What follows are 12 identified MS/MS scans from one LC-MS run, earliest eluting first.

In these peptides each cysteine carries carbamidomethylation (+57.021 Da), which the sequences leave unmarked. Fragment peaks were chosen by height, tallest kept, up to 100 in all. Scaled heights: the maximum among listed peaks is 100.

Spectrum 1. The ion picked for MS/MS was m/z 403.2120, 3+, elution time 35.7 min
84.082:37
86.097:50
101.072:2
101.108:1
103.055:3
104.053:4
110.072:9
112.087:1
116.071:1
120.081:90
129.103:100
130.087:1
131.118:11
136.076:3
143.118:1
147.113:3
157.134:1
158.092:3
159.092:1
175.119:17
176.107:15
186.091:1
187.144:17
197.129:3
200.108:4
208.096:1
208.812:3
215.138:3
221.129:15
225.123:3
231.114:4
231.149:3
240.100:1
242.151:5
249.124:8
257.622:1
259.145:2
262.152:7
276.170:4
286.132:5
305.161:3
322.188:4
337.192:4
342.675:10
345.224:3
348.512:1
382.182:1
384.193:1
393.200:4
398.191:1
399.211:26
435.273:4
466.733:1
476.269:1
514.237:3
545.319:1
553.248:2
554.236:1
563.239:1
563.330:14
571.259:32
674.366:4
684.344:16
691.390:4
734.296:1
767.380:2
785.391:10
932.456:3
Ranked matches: {"FKFTIGDHSR": "near certain"}
What each peak is: 84.082 [immonium K-NH3] | 86.097 [immonium L/I] | 101.108 [immonium K] | 110.072 [immonium H] | 112.087 [immonium R-NH3] | 120.081 [immonium F] | 158.092 [y1-NH3] | 175.119 [y1] | 187.144 [int. TI-CO] | 197.129 [int. TI-H2O] | 200.108 [y3(2+)] | 215.138 [int. TI] | 221.129 [int. FT-CO] | 231.114 [int. FT-H2O] | 249.124 [int. FT] | 257.622 [y4(2+)] | 259.145 [b2-NH3] | 262.152 [y2] | 276.170 [b2] | 286.132 [y5(2+)] | 342.675 [y6(2+)] | 382.182 [y3-NH3] | 384.193 [y7-H2O(2+)] | 393.200 [y7(2+)] | 399.211 [y3] | 466.733 [y8(2+)] | 514.237 [y4] | 553.248 [y5-H2O] | 554.236 [y5-NH3] | 571.259 [y5] | 684.344 [y6] | 767.380 [y7-H2O] | 785.391 [y7] | 932.456 [y8]

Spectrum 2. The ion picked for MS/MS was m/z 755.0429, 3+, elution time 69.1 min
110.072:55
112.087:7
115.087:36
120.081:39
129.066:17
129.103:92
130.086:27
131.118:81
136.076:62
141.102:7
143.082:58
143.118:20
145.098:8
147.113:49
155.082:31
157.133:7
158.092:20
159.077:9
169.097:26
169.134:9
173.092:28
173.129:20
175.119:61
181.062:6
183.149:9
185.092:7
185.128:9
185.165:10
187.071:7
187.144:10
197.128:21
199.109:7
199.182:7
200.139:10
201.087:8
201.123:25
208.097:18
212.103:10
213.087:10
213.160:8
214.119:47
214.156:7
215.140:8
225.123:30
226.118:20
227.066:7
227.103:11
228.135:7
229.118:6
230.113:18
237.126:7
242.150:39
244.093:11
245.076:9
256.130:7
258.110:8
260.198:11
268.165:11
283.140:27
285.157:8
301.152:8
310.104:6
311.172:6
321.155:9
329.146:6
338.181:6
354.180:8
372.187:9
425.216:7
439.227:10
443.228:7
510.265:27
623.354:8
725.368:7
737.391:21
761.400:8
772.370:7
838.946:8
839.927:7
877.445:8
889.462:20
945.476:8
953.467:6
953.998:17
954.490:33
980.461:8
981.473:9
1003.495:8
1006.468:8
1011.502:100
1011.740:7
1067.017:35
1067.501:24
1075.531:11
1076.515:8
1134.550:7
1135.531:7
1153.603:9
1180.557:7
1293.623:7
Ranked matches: {"LQDETNLRLEAENNLATYR": "near certain"}
What each peak is: 112.087 [immonium R-NH3] | 136.076 [immonium Y] | 158.092 [y1-NH3] | 175.119 [y1] | 214.156 [a2] | 225.123 [b2-NH3] | 242.150 [b2] | 321.155 [y2-NH3] | 338.181 [y2] | 439.227 [y3] | 510.265 [y4] | 623.354 [y5] | 725.368 [y12(2+)] | 737.391 [y6] | 838.946 [y14(2+)] | 877.445 [b15(2+)] | 889.462 [y15(2+)] | 945.476 [y16-NH3(2+)] | 953.467 [b8-NH3] | 953.998 [y16(2+)] | 954.490 [b17-H2O(2+)] | 980.461 [y8] | 981.473 [y8+i] | 1011.502 [y17(2+)] | 1067.017 [y18-NH3(2+)] | 1075.531 [y18(2+)] | 1180.557 [y10] | 1293.623 [y11]

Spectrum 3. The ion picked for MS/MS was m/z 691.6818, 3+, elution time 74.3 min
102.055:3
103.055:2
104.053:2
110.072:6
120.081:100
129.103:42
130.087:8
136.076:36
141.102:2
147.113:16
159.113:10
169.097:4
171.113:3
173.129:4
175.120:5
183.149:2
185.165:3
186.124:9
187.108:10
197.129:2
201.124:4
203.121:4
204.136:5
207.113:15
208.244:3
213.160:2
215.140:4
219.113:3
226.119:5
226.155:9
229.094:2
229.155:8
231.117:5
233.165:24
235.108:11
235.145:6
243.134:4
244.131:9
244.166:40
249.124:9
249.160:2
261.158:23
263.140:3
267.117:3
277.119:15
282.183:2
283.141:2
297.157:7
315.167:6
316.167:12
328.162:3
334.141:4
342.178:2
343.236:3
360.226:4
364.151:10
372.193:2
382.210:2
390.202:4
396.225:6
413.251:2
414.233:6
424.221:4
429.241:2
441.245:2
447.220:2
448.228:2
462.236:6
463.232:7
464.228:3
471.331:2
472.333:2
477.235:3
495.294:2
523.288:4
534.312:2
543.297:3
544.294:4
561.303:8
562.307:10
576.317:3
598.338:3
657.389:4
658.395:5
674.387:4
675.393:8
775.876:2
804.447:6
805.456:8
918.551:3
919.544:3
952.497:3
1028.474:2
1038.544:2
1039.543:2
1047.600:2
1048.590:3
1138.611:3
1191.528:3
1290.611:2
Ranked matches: {"FLYVGDDRNIEEVYVGGK": "very likely"}
What each peak is: 102.055 [immonium E] | 120.081 [immonium F] | 129.103 [y1-H2O] | 130.087 [y1-NH3] | 136.076 [immonium Y] | 147.113 [y1] | 186.124 [y2-H2O] | 187.108 [y2-NH3] | 204.136 [y2] | 233.165 [a2] | 244.131 [y3-NH3] | 261.158 [b2] | 360.226 [y4] | 396.225 [a3] | 424.221 [b3] | 495.294 [a4] | 523.288 [b4] | 562.307 [b5-H2O] | 775.876 [b13(2+)]

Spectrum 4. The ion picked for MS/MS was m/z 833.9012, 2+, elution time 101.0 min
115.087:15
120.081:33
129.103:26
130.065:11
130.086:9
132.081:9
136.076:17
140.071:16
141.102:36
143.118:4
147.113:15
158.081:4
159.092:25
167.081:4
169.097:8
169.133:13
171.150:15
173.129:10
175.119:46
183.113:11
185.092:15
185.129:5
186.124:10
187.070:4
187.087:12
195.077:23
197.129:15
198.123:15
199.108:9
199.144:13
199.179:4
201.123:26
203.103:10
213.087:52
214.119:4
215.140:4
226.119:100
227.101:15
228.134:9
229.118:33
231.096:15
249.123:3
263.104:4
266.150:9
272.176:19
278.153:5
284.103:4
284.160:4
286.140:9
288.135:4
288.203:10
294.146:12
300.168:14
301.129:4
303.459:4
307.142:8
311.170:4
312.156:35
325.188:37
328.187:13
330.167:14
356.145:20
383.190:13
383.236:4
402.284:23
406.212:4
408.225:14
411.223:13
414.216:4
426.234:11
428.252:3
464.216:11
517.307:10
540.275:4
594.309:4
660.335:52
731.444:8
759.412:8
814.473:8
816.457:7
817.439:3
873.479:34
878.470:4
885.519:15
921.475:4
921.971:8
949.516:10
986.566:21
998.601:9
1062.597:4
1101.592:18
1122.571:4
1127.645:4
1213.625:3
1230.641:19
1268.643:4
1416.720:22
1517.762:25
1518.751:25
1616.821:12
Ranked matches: {"LWNMDTFVPVGEMK": "very likely"}
What each peak is: 120.081 [immonium F] | 129.103 [y1-H2O] | 130.086 [y1-NH3] | 147.113 [y1] | 159.092 [immonium W] | 272.176 [a2] | 278.153 [y2] | 300.168 [b2] | 414.216 [b3] | 464.216 [y4] | 660.335 [y6] | 759.412 [y7] | 1122.571 [y10]
Likely co-fragmented peptide: ETVVEVPQVTWEDIGGLEDVKR (3+), giving 175.119 [y1] | 231.096 [b2] | 330.167 [b3] | 402.284 [y3] | 517.307 [y4] | 816.457 [y7] | 873.479 [y8] | 986.566 [y9] | 1101.592 [y10] | 1230.641 [y11] | 1416.720 [y12] | 1517.762 [y13] | 1616.821 [y14]

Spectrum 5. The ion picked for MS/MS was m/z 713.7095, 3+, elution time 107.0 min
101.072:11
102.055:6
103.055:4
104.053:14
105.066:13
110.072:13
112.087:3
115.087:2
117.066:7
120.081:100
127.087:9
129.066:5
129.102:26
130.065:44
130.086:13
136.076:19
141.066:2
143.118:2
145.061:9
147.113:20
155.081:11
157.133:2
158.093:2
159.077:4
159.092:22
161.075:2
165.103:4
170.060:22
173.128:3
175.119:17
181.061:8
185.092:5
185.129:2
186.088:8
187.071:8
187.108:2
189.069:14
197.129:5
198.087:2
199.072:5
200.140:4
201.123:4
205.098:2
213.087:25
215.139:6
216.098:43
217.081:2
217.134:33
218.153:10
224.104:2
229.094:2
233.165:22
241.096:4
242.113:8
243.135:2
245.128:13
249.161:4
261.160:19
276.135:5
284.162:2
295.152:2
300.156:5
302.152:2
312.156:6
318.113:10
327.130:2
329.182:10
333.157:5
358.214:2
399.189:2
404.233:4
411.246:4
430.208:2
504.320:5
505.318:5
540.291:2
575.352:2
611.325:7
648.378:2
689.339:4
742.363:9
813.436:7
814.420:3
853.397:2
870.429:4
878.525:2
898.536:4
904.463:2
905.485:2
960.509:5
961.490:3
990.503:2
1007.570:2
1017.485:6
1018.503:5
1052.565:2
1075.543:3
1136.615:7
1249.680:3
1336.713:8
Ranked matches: {"SQLYPDVSLEEFRPFLAK": "near certain"}
What each peak is: 101.072 [immonium Q] | 102.055 [immonium E] | 112.087 [immonium R-NH3] | 120.081 [immonium F] | 129.102 [y1-H2O] | 130.086 [y1-NH3] | 136.076 [immonium Y] | 147.113 [y1] | 198.087 [b2-H2O] | 199.072 [b2-NH3] | 200.140 [y2-H2O] | 201.123 [y2-NH3] | 216.098 [b2] | 218.153 [y2] | 312.156 [b3-NH3] | 329.182 [b3] | 358.214 [int. PFL] | 399.189 [int. PDVS] | 575.352 [y5] | 878.525 [y7] | 961.490 [b16(2+)] | 1007.570 [y8] | 1136.615 [y9]

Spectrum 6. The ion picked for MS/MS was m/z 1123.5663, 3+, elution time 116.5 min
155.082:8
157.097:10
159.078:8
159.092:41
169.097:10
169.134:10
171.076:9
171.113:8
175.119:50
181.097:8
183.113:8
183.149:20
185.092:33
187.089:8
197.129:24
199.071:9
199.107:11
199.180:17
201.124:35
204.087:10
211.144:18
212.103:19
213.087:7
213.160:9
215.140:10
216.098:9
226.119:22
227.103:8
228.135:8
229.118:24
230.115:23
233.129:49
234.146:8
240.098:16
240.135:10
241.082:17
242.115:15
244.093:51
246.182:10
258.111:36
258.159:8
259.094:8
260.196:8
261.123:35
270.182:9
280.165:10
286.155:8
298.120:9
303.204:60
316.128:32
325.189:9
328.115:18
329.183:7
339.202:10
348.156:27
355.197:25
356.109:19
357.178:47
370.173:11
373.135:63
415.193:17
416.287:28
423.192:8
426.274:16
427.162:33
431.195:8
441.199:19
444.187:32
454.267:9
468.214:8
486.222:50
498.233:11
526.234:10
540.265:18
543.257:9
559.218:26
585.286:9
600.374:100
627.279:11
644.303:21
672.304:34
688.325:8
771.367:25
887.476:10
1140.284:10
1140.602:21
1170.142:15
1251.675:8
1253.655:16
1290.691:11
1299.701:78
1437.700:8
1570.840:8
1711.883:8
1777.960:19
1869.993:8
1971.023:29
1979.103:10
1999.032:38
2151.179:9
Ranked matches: {"LDQEWVPYSTTASLYIRPTFIGTEPSLGVK": "very likely"}
What each peak is: 159.092 [immonium W] | 201.124 [a2] | 229.118 [b2] | 246.182 [y2] | 270.182 [int. LGV] | 303.204 [y3] | 329.183 [a3] | 348.156 [int. PYS] | 355.197 [int. PSLG] | 357.178 [b3] | 373.135 [int. DQE] | 416.287 [y4] | 444.187 [int. QEW] | 454.267 [int. PSLGV] | 468.214 [b4-H2O] | 486.222 [b4] | 543.257 [int. QEWV] | 559.218 [int. DQEW] | 600.374 [y6] | 644.303 [a5] | 672.304 [b5] | 771.367 [b6] | 887.476 [y9] | 1290.691 [y24-H2O(2+)] | 1299.701 [y24(2+)] | 1570.840 [y28(2+)] | 1777.960 [y16]

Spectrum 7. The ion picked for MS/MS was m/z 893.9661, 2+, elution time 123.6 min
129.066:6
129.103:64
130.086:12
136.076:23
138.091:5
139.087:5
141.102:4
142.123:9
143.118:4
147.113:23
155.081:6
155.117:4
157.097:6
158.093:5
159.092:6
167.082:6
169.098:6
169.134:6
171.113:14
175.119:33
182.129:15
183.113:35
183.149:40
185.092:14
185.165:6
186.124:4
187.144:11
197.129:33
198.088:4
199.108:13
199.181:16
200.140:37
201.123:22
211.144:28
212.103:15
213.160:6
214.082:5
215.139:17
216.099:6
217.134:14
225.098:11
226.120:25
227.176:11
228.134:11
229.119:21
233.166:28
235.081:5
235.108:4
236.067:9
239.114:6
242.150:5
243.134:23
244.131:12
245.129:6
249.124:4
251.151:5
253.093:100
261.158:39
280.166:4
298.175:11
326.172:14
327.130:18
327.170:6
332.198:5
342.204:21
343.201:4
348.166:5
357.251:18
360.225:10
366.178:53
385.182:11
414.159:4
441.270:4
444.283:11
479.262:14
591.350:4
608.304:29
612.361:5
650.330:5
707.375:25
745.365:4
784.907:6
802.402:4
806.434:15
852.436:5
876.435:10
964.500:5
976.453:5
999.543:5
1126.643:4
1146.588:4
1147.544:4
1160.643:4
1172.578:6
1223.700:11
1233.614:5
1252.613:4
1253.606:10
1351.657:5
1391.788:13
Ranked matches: {"QVPNDSFFNFFSPLK": "very likely"}
What each peak is: 129.103 [y1-H2O] | 130.086 [y1-NH3] | 147.113 [y1] | 200.140 [a2] | 228.134 [b2] | 357.251 [y3] | 444.283 [y4] | 591.350 [y5] | 999.543 [y8] | 1146.588 [y9]

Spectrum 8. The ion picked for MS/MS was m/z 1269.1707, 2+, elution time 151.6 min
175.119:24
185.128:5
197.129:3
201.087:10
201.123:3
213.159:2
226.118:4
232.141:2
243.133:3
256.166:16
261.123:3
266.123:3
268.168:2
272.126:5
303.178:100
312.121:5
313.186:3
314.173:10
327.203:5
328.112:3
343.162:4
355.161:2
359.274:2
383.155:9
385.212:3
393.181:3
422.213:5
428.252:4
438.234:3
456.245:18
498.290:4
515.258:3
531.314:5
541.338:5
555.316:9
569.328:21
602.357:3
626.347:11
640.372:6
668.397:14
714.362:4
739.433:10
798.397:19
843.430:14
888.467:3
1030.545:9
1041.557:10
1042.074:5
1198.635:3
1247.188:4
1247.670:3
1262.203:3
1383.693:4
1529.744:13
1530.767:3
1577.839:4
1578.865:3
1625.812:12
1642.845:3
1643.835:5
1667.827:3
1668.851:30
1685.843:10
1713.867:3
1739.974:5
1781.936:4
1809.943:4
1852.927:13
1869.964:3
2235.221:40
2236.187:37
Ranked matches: {"AALAELVALPCLFTLRPWPDAGR": "near certain"}
What each peak is: 175.119 [y1] | 185.128 [int. AL] | 201.087 [int. AE] | 213.159 [int. LV] | 232.141 [y2] | 243.133 [int. EL] | 256.166 [b3] | 303.178 [y3] | 314.173 [int. LAE] | 327.203 [b4] | 428.252 [a5] | 438.234 [b5-H2O] | 456.245 [b5] | 515.258 [y5] | 541.338 [a6] | 569.328 [b6] | 668.397 [b7] | 739.433 [b8] | 798.397 [y7] | 843.430 [y14(2+)] | 1041.557 [y18(2+)] | 1667.827 [y14-H2O] | 1668.851 [y14-NH3] | 1685.843 [y14] | 1739.974 [b16] | 1781.936 [y15-NH3] | 1852.927 [y16-NH3] | 1869.964 [y16] | 2235.221 [b20]

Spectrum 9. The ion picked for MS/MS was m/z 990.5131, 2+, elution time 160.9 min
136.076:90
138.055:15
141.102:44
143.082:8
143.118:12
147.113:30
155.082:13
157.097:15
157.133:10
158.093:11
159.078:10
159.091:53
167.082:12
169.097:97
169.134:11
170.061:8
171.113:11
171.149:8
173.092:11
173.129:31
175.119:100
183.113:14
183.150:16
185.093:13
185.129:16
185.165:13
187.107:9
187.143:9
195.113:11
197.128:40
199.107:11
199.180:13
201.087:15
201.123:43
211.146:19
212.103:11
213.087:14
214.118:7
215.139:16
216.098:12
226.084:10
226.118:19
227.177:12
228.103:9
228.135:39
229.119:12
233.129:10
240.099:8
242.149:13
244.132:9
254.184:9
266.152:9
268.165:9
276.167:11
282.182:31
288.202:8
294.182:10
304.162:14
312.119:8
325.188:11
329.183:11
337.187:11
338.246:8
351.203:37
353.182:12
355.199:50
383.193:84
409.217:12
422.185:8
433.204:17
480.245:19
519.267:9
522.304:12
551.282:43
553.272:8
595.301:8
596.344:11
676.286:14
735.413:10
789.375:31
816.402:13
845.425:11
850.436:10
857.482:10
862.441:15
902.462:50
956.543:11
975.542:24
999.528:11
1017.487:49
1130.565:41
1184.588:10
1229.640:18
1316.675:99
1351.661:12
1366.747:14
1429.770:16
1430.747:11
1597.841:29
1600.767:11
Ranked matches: {"[-17.0265]-QTGLPAISVLDLLQDEER": "near certain"}
What each peak is: 158.093 [y1-NH3] | 175.119 [y1] | 185.093 [a2] | 213.087 [b2] | 268.165 [int. GLP] | 282.182 [int. LPA] | 304.162 [y2] | 355.199 [a4] | 383.193 [b4] | 433.204 [y3] | 480.245 [b5] | 551.282 [b6] | 676.286 [y5] | 789.375 [y6] | 902.462 [y7] | 1017.487 [y8] | 1130.565 [y9] | 1229.640 [y10] | 1316.675 [y11] | 1429.770 [y12] | 1597.841 [y14]

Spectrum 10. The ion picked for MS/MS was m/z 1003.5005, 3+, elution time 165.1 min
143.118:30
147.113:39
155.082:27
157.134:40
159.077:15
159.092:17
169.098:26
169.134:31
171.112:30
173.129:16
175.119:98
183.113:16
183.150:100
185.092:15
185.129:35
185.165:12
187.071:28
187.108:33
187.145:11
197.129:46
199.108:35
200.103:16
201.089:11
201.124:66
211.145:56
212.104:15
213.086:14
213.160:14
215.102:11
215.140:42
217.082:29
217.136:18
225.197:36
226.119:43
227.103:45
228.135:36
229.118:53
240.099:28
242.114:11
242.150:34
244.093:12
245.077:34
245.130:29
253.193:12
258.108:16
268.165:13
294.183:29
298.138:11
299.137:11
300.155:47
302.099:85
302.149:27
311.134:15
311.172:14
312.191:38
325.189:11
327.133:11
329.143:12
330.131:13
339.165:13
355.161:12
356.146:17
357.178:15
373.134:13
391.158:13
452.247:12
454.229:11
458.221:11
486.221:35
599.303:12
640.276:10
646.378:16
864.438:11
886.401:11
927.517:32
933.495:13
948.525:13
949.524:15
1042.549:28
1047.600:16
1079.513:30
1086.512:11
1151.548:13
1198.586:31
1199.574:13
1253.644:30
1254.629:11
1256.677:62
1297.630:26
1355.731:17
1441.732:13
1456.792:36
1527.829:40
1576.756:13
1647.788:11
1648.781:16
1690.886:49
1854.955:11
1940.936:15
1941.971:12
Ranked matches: {"ALDEGIPITSASYYATVTLDQVQHIFR": "very likely"}
What each peak is: 157.134 [a2] | 175.119 [y1] | 185.129 [b2] | 268.165 [int. GIP] | 294.183 [int. PIT-H2O] | 300.155 [b3] | 302.099 [int. DEG] | 312.191 [int. PIT] | 357.178 [int. LDQ] | 458.221 [a5] | 486.221 [b5] | 599.303 [b6] | 927.517 [y7] | 1042.549 [y8] | 1253.644 [y22-NH3(2+)] | 1256.677 [y10] | 1456.792 [y12] | 1527.829 [y13] | 1690.886 [y14]

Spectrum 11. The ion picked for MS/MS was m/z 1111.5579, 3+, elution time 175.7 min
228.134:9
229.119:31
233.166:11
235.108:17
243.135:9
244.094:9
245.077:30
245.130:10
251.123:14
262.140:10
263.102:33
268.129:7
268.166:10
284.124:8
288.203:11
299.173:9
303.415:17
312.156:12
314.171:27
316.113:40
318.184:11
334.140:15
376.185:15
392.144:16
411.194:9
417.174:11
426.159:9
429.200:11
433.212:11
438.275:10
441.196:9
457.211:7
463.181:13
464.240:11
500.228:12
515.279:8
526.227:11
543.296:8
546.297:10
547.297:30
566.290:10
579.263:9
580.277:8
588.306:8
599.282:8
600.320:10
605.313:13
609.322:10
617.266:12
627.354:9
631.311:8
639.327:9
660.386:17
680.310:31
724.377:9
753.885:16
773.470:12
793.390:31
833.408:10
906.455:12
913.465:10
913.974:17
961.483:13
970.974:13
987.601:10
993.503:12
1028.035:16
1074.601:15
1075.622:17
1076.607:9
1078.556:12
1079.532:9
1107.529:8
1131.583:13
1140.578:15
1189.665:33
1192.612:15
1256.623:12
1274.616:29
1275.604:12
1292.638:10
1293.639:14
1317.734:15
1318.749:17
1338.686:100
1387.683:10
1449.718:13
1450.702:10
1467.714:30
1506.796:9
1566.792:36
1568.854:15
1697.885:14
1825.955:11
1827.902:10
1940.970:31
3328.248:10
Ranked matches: {"KSTMVAQSQIGFIDFIVEPTFSLLTDSTEK": "near certain"}
What each peak is: 299.173 [b3-H2O] | 318.184 [int. IGF] | 376.185 [int. FID] | 464.240 [y4] | 547.297 [b5] | 566.290 [b11(2+)] | 579.263 [y5] | 600.320 [b6-H2O] | 631.311 [b12-NH3(2+)] | 680.310 [y6] | 753.885 [b14(2+)] | 793.390 [y7] | 833.408 [b8] | 913.974 [y16(2+)] | 961.483 [b9] | 993.503 [y9] | 1028.035 [y18(2+)] | 1131.583 [b11] | 1140.578 [y10] | 1338.686 [y12] | 1449.718 [y13-H2O] | 1450.702 [y13-NH3] | 1467.714 [y13] | 1566.792 [y14]

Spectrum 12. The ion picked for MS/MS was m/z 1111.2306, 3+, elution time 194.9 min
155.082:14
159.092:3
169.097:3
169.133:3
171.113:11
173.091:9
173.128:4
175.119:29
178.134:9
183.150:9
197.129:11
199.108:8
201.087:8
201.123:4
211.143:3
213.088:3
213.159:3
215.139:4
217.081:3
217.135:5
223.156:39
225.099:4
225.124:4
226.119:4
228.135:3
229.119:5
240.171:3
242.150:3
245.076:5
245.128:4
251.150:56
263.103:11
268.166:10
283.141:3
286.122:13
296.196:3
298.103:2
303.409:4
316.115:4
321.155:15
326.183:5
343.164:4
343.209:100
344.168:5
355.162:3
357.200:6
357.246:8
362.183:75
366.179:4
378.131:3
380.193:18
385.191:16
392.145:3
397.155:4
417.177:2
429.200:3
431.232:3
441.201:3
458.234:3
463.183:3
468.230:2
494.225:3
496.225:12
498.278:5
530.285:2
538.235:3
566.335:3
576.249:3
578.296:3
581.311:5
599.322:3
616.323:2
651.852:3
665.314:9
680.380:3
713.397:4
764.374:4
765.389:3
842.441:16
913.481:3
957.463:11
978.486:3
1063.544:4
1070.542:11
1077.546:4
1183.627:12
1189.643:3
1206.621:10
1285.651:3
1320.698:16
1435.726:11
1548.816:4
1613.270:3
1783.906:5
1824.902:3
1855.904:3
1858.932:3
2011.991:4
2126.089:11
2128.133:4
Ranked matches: {"HLEPGMVLTVEPGIYFIDHLLDEALADPAR": "near certain"}
What each peak is: 155.082 [int. PG] | 169.097 [int. PA] | 171.113 [int. GI] | 173.091 [int. EA-CO] | 173.128 [int. TV-CO] | 175.119 [y1] | 197.129 [int. LT-H2O] | 201.087 [int. EA] | 201.123 [int. TV] | 213.088 [int. DP] | 213.159 [int. VL] | 215.139 [int. LT] | 217.081 [int. DE-CO] | 223.156 [a2] | 229.119 [int. VE] | 245.076 [int. DE] | 251.150 [b2] | 268.166 [int. PGI] | 286.122 [int. PGM] | 298.103 [int. DEA-H2O] | 316.115 [int. DEA] | 326.183 [y3-NH3] | 343.209 [y3] | 355.162 [int. ADPA] | 357.200 [y7(2+)] | 362.183 [b3-H2O] | 366.179 [int. IDH] | 380.193 [b3] | 385.191 [int. PGMV] | 429.200 [int. LDEA] | 431.232 [int. PGIY] | 441.201 [y4-NH3] | 458.234 [y4] | 498.278 [int. PGMVL] | 530.285 [b10-H2O(2+)] | 578.296 [int. PGIYF] | 599.322 [int. PGMVLT] | 651.852 [y12-H2O(2+)] | 665.314 [b6] | 713.397 [y7] | 764.374 [b7] | 842.441 [y8] | 957.463 [y9] | 1063.544 [y19(2+)] | 1070.542 [y10] | 1183.627 [y11] | 1206.621 [b11] | 1285.651 [b12-H2O] | 1320.698 [y12] | 1435.726 [y13] | 1548.816 [y14] | 1783.906 [b16] | 1858.932 [y16] | 2011.991 [b18] | 2126.089 [y19]

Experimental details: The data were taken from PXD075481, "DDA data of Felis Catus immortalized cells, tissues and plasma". The material is from Felis catus. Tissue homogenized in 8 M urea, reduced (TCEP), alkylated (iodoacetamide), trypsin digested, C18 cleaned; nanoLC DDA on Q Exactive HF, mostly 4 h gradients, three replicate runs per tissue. Conditions of this sample: material: brain tissue; health: healthy. Protease: trypsin. The instrument in this experiment was Q Exactive HF; ions were fragmented by HCD.